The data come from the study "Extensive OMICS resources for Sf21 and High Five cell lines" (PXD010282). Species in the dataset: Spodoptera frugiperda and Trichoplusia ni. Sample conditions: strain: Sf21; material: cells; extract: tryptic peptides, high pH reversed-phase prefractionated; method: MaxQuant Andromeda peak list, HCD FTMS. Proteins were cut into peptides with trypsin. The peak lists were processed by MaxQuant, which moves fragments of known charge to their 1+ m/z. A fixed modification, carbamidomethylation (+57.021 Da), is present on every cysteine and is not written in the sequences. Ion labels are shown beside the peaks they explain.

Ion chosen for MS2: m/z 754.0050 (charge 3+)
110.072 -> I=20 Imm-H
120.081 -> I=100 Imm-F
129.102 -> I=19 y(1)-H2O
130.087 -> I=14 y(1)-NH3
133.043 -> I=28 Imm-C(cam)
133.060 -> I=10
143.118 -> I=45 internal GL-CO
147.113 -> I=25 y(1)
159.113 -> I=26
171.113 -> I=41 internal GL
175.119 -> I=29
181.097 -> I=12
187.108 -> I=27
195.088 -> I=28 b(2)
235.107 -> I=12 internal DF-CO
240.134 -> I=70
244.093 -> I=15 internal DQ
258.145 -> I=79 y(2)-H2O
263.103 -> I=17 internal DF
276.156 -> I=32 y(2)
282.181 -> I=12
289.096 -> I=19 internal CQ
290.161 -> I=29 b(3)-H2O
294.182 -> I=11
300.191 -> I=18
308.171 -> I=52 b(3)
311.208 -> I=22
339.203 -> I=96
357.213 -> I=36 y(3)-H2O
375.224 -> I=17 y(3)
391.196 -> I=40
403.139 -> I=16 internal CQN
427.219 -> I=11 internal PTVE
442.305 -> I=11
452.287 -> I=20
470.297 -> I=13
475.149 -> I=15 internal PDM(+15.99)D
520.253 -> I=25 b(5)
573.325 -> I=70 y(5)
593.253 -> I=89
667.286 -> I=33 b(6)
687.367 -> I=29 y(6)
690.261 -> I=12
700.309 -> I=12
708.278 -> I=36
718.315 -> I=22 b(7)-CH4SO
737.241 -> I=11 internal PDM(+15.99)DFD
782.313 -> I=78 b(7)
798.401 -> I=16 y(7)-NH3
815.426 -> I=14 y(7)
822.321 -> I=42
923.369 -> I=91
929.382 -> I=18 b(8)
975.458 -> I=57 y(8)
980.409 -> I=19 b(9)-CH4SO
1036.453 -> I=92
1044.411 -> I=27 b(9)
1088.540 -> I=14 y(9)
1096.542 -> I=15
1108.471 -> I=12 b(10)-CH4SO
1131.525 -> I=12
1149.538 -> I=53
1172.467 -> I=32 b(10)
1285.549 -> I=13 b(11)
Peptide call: HGLPDM(+15.99)DFDQLCQNPTVEK, probability 99%
Precursor mass error: -0.2 ppm
Share of listed intensity explained: 57%
Backbone bonds with an ion: 15 of 18
Order not shown by the fragments: H1-G2, P4-D5, P15-T16